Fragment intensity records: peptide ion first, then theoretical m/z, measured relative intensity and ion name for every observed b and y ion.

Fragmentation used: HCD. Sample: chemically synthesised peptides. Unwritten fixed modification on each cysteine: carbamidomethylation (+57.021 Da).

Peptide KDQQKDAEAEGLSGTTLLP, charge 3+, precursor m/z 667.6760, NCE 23
116.071[91.0] y1
229.155[21.0] y2
244.129[2.0] b2
500.246[2.0] b4
572.267[1.0] b10 2+
628.341[2.0] b5
657.320[4.0] b12 2+
700.836[3.0] b13 2+
729.347[3.0] b14 2+
779.871[7.0] b15 2+
830.395[55.0] b16 2+
886.937[100.0] b17 2+
943.479[91.0] b18 2+
1143.528[2.0] b10

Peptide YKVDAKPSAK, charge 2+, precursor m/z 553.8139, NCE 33
147.113[7.0] y1
218.150[4.0] y2
292.166[38.0] b2
305.182[3.0] y3
358.701[1.0] y7 2+
391.234[19.0] b3
402.235[66.0] y4
408.235[5.0] y8 2+
472.282[36.0] y9 2+
506.261[5.0] b4
530.330[8.0] y5
577.298[3.0] b5
601.367[26.0] y6
705.393[3.0] b6
716.394[47.0] y7
815.462[100.0] y8
943.557[3.0] y9
960.515[3.0] b9

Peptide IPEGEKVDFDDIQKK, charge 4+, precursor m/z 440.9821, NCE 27
147.113[4.0] y1
211.144[1.0] b2
258.679[6.0] y4 2+
275.208[3.0] y2
316.192[3.0] y5 2+
403.266[3.0] y3
447.240[5.0] y7 2+
474.581[2.0] y12 3+
504.753[5.0] y8 2+
516.350[3.0] y4
517.595[3.0] y13 3+
549.946[100.0] y14 3+
554.288[3.0] y9 2+
618.335[2.0] y10 2+
623.285[3.0] b11 2+
631.377[4.0] y5
711.367[12.0] y12 2+
746.404[3.0] y6
775.888[10.0] y13 2+
893.473[2.0] y7
1008.500[3.0] y8

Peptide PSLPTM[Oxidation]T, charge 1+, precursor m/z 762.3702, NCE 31
185.092[7.0] b2
267.101[24.0] y2
298.176[4.0] b3
368.149[13.0] y3
395.229[4.0] b4
465.201[100.0] y4
496.277[3.0] b5
578.285[11.0] y5

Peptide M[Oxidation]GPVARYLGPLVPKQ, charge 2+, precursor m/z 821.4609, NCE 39
147.076[30.0] y1
205.064[7.0] b2
275.171[67.0] y2
302.117[3.0] b3
372.224[100.0] y3
396.197[4.0] b7 2+
401.185[2.0] b4
452.739[2.0] b8 2+
471.293[6.0] y4
472.222[3.0] b5
481.250[14.0] b9 2+
529.776[14.0] b10 2+
628.324[5.0] b6
791.387[5.0] b7
904.471[5.0] b8
961.492[50.0] b9
1058.545[1.0] b10
1171.629[19.0] b11
1241.736[2.0] y11
1270.698[17.0] b12

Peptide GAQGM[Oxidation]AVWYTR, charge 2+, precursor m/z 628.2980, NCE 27
129.066[20.0] b2
175.119[11.0] y1
257.124[13.0] b3
276.167[19.0] y2
314.146[8.0] b4
439.230[40.0] y3
461.181[6.0] b5
471.729[2.0] y7 2+
532.218[5.0] b6
564.269[17.0] y9 2+
599.787[3.0] y10 2+
625.309[100.0] y4
631.287[10.0] b7
724.378[36.0] y5
795.415[48.0] y6
817.366[4.0] b8
942.450[17.0] y7
980.429[1.0] b9
999.472[73.0] y8
1127.530[3.0] y9

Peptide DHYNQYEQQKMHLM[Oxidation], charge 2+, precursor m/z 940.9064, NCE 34
166.053[3.0] y1
253.093[100.0] b2
279.137[10.0] y2
416.196[9.0] y3
530.199[13.0] b4
547.237[14.0] y4
658.258[13.0] b5
667.792[2.0] b10 2+
675.332[7.0] y5
676.310[1.0] y10 2+
733.312[2.0] b11 2+
801.841[9.0] b12 2+
803.390[3.0] y6
814.863[3.0] y12 2+
821.321[7.0] b6
858.383[6.0] b13 2+
883.393[5.0] y13 2+
931.449[3.0] y7
950.364[6.0] b7
1078.422[5.0] b8
1206.481[4.0] b9
1223.555[5.0] y9
1334.576[2.0] b10
1351.613[2.0] y10
1465.656[2.0] y11

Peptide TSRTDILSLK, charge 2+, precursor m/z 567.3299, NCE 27
147.113[100.0] y1
189.087[4.0] b2
260.197[50.0] y2
337.677[2.0] b6 2+
345.188[6.0] b3
347.229[50.0] y3
394.219[6.0] b7 2+
437.735[12.0] b8 2+
446.236[2.0] b4
460.313[13.0] y4
473.290[3.0] y8 2+
494.277[4.0] b9 2+
516.806[5.0] y9 2+
561.263[66.0] b5
573.397[45.0] y5
674.347[30.0] b6
688.424[3.0] y6
787.431[54.0] b7
789.472[7.0] y7
874.463[75.0] b8
987.547[76.0] b9